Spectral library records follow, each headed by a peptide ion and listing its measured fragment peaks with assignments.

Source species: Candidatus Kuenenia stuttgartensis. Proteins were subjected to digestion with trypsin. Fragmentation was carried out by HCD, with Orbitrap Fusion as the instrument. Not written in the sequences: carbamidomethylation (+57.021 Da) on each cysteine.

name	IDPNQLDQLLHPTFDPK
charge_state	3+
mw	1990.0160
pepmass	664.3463
| m/z | Abundance | label |
| --- | --- | --- |
| 1519.763 | 49 |  |
| 1422.710 | 45 |  |
| 1310.679 | 33 | y11 |
| 1308.667 | 49 |  |
| 1291.642 | 35 |  |
| 1180.608 | 91 |  |
| 1067.523 | 118 |  |
| 1059.565 | 89 |  |
| 954.510 | 38 | y8 |
| 952.495 | 46 |  |
| 922.506 | 35 |  |
| 881.966 | 36 | y15++ |
| 841.426 | 59 | y7 |
| 824.437 | 41 | y14-H2O++ |
| 809.421 | 34 |  |
| 760.386 | 237 |  |
| 751.874 | 51 |  |
| 720.409 | 32 |  |
| 711.351 | 45 |  |
| 704.366 | 161 | y6 |
| 607.324 | 34 |  |
| 598.266 | 102 |  |
| 588.313 | 29 | y15+++ |
| 580.256 | 43 |  |
| 568.276 | 81 | b5 |
| 461.206 | 205 | int PTFD |
| 453.249 | 40 | int PNQL |
| 357.179 | 29 | int QLD |
| 340.164 | 133 | int PNQ |
| 332.199 | 29 |  |
| 263.141 | 62 |  |
| 244.167 | 999 | y2 |
| 243.111 | 32 | int NQ |
| 229.120 | 75 | b2 |
| 226.157 | 130 | y2-H2O |
| 212.104 | 139 | int PN |
| 201.125 | 80 | a2 |
| 183.114 | 41 |  |
| 147.114 | 80 | y1 |
| 129.103 | 84 | y1-H2O |
Certainty: 99%

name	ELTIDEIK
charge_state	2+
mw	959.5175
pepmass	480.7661
| m/z | Abundance | label |
| --- | --- | --- |
| 785.409 | 46 |  |
| 775.424 | 822 |  |
| 718.403 | 301 | y6 |
| 674.376 | 144 |  |
| 617.354 | 198 | y5 |
| 545.333 | 178 |  |
| 516.233 | 82 |  |
| 504.269 | 414 | y4 |
| 498.222 | 62 |  |
| 459.211 | 107 | int TIDE |
| 430.305 | 232 |  |
| 393.252 | 147 |  |
| 389.242 | 57 | y3 |
| 371.231 | 78 | y3-H2O |
| 358.163 | 77 | int IDE |
| 346.126 | 117 |  |
| 343.236 | 80 |  |
| 330.168 | 53 | int TID |
| 326.173 | 82 | b3-H2O |
| 317.220 | 171 |  |
| 286.141 | 46 |  |
| 260.198 | 237 | y2 |
| 245.078 | 97 |  |
| 243.136 | 38 | b2 |
| 231.099 | 52 |  |
| 225.125 | 53 | b2-H2O |
| 217.083 | 67 |  |
| 215.140 | 356 | a2 |
| 203.104 | 46 |  |
| 197.130 | 229 |  |
| 189.088 | 103 |  |
| 187.145 | 171 |  |
| 186.089 | 57 |  |
| 185.130 | 195 |  |
| 169.135 | 62 |  |
| 157.135 | 999 |  |
| 147.114 | 251 | y1 |
| 130.087 | 111 | y1-NH3 |
| 129.103 | 148 | y1-H2O |
| 126.056 | 40 |  |
Certainty: 99%

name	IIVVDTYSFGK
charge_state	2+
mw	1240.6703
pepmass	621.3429
| m/z | Abundance | label |
| --- | --- | --- |
| 1129.605 | 43 | y10 iso1 |
| 1128.591 | 40 | y10 |
| 1071.622 | 48 |  |
| 1015.509 | 465 | y9 |
| 1000.584 | 345 |  |
| 916.446 | 321 | y8 |
| 902.462 | 130 |  |
| 887.499 | 510 |  |
| 817.377 | 295 | y7 |
| 786.451 | 253 | b7-H2O |
| 773.420 | 124 |  |
| 702.349 | 129 | y6 |
| 672.371 | 45 |  |
| 671.424 | 171 |  |
| 601.302 | 76 | y5 |
| 559.286 | 61 |  |
| 558.339 | 185 |  |
| 445.254 | 119 |  |
| 438.237 | 201 | y4 |
| 430.243 | 53 |  |
| 395.158 | 37 |  |
| 374.217 | 49 |  |
| 356.194 | 41 |  |
| 351.204 | 144 | y3 |
| 326.246 | 121 | b3 |
| 243.110 | 368 |  |
| 227.177 | 732 | b2 |
| 226.084 | 58 |  |
| 215.115 | 57 |  |
| 211.035 | 39 |  |
| 204.135 | 68 | y2 |
| 199.182 | 999 | a2 |
| 185.166 | 39 |  |
| 181.969 | 38 |  |
| 173.472 | 83 |  |
| 172.073 | 184 |  |
| 171.150 | 106 |  |
| 158.502 | 41 |  |
| 139.304 | 37 |  |
| 130.991 | 40 |  |
Certainty: 99%

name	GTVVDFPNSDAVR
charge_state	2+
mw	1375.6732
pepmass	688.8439
| m/z | Abundance | label |
| --- | --- | --- |
| 1119.548 | 291 | y10 |
| 1020.479 | 737 | y9 |
| 905.452 | 589 | y8 |
| 876.472 | 95 |  |
| 775.423 | 52 |  |
| 758.383 | 999 | y7 |
| 662.339 | 71 |  |
| 661.329 | 52 | y6 |
| 502.232 | 78 | y9-NH3++ |
| 476.237 | 117 |  |
| 468.247 | 69 |  |
| 453.229 | 46 | y8++ |
| 403.163 | 47 |  |
| 395.267 | 110 |  |
| 389.205 | 88 |  |
| 387.190 | 105 |  |
| 379.695 | 74 | y7++ |
| 369.142 | 96 |  |
| 357.215 | 75 | b4 |
| 345.226 | 112 | y3 |
| 314.173 | 71 | int VVD |
| 300.193 | 172 | int TVV |
| 300.157 | 46 |  |
| 282.183 | 228 | int TVV-H2O |
| 276.120 | 123 |  |
| 258.146 | 195 | b3 |
| 240.135 | 503 | b3-H2O |
| 213.161 | 121 |  |
| 210.026 | 69 |  |
| 201.124 | 87 | int TV |
| 187.072 | 91 | int DA |
| 185.166 | 83 |  |
| 178.054 | 151 |  |
| 175.120 | 69 | y1 |
| 173.471 | 80 |  |
| 173.129 | 74 | int TV-CO |
| 171.150 | 55 |  |
| 159.077 | 52 | b2 |
| 149.039 | 114 |  |
| 132.012 | 125 |  |
Certainty: 99%

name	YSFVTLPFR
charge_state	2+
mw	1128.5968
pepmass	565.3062
| m/z | Abundance | label |
| --- | --- | --- |
| 966.546 | 318 | y8 |
| 948.535 | 40 | y8-H2O |
| 879.514 | 481 | y7 |
| 828.451 | 33 |  |
| 732.444 | 527 | y6 |
| 717.418 | 68 |  |
| 633.375 | 999 | y5 |
| 604.333 | 51 |  |
| 532.327 | 192 | y4 |
| 491.248 | 32 |  |
| 419.242 | 275 | y3 |
| 402.216 | 146 | y3-NH3 |
| 398.173 | 51 | b3 |
| 380.163 | 226 | b3-H2O |
| 263.042 | 79 |  |
| 262.058 | 56 |  |
| 251.152 | 47 |  |
| 251.104 | 134 | b2 |
| 247.146 | 46 | int FV |
| 242.151 | 53 |  |
| 235.109 | 45 | int SF |
| 233.093 | 79 | b2-H2O |
| 231.099 | 100 |  |
| 223.157 | 60 |  |
| 223.109 | 229 | a2 |
| 219.150 | 153 | int FV-CO |
| 215.140 | 56 | int TL |
| 210.027 | 42 |  |
| 207.114 | 45 | int SF-CO |
| 201.125 | 50 | int VT |
| 187.145 | 83 | int TL-CO |
| 178.087 | 56 |  |
| 178.054 | 89 |  |
| 175.120 | 67 | y1 |
| 171.114 | 40 |  |
| 160.044 | 49 |  |
| 143.119 | 72 |  |
| 136.077 | 415 | immonium Y |
| 129.103 | 37 |  |
| 120.082 | 442 | immonium F |
Certainty: 99%